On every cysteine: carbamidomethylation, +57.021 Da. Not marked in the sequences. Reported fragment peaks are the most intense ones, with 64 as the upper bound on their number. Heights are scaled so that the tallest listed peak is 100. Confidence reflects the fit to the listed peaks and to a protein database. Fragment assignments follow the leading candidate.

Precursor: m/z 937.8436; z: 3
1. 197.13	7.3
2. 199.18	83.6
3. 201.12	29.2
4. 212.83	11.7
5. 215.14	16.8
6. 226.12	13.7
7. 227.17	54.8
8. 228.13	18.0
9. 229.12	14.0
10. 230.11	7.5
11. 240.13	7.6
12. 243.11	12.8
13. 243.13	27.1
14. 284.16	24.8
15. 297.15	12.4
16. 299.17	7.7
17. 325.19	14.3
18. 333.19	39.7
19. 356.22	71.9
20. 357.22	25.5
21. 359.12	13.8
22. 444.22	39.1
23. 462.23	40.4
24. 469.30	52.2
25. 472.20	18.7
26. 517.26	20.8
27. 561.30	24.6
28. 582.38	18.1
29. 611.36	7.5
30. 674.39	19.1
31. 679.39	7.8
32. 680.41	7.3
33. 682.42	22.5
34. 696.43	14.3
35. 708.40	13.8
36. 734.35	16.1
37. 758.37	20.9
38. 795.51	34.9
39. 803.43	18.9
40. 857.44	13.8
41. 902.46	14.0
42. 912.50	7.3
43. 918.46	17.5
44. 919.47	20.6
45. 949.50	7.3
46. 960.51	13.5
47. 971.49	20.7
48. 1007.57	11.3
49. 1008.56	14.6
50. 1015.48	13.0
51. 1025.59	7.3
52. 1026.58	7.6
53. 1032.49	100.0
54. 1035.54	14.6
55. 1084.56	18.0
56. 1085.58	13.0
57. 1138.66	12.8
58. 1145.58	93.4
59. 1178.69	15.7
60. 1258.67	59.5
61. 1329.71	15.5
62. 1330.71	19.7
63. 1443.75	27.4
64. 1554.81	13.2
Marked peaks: {"y8": 1032.49, "y9": 1145.58, "a2": 199.18, "b3": 356.22, "y10": 1258.67, "b2": 227.17, "b4": 469.30, "y3": 462.23, "y2": 333.19, "y3-H2O": 444.22, "internal VT": 201.12, "y12": 1443.75, "internal IE": 243.13, "y4": 561.30, "y11 13C": 1330.71, "y5": 674.39, "y6": 803.43, "internal INDE": 472.20, "b5": 582.38, "internal LN": 228.13, "y7": 918.46, "internal LT": 215.14, "y11": 1329.71, "b9-NH3": 1008.56, "b6": 696.43, "internal VE": 229.12, "internal NDE": 359.12, "internal QN": 243.11, "b10": 1138.66, "b9-H2O": 1007.57, "internal NAL": 299.17, "internal TQ": 230.11, "internal LT-H2O": 197.13, "b9": 1025.59}
Best match: IIELLNVTELTQNALINDELVEWK isolated at M+1, probable, 90%
PTMs: none; Formula: C127H208N30O41; Theoretical neutral mass: 2809.5113 Da; Bonds covered: 18 of 23; Source protein: Signal transducer and activator of transcription 1-alpha/beta (STAT1, P42224); Taxon: Homo sapiens; Observed mass: 2810.509 Da (M+1 peak)

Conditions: This one is from Homo sapiens. The proteins had been digested by trypsin. Fragmentation by HCD.